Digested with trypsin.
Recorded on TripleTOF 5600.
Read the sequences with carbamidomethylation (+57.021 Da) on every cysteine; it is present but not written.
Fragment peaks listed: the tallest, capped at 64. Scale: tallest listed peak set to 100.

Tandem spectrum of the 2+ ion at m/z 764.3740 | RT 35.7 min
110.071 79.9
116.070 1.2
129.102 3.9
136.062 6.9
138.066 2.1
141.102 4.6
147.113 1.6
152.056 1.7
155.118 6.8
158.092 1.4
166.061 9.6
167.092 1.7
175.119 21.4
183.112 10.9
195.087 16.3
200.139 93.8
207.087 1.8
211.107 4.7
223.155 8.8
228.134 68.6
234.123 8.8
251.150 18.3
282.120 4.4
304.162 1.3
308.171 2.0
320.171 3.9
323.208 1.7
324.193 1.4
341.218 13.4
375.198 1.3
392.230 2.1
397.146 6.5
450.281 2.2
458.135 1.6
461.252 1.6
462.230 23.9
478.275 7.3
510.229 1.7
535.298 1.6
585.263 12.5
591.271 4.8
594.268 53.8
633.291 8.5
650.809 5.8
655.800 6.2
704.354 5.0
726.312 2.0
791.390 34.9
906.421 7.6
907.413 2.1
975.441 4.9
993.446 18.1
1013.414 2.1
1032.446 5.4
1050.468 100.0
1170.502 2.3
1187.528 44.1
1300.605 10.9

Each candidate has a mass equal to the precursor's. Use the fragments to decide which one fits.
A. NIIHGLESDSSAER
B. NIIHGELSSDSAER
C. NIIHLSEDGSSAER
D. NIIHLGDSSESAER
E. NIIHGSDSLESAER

E
A count of matched b and y ions gives 14 for A, 14 for B, 12 for C, 13 for D and 18 for E.

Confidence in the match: near certain
Peaks accounted for: 110.071 = imm. H, 158.092 = y1-NH3, 167.092 = int. HG-CO, 175.119 = y1, 195.087 = int. HG, 200.139 = a2, 211.107 = b2-NH3, 223.155 = int. IH-CO, 228.134 = b2, 251.150 = int. IH, 282.120 = int. HGS, 304.162 = y2, 308.171 = int. IHG, 323.208 = b3-H2O, 324.193 = b3-NH3, 341.218 = b3, 375.198 = y3, 397.146 = int. HGSD, 450.281 = a4, 461.252 = b4-NH3, 462.230 = y4, 478.275 = b4, 535.298 = b5, 585.263 = y11-H2O^2+, 591.271 = y5, 594.268 = y11^2+, 650.809 = y12^2+, 704.354 = y6, 791.390 = y7, 906.421 = y8, 975.441 = y9-H2O, 993.446 = y9, 1050.468 = y10, 1170.502 = y11-NH3, 1187.528 = y11, 1300.605 = y12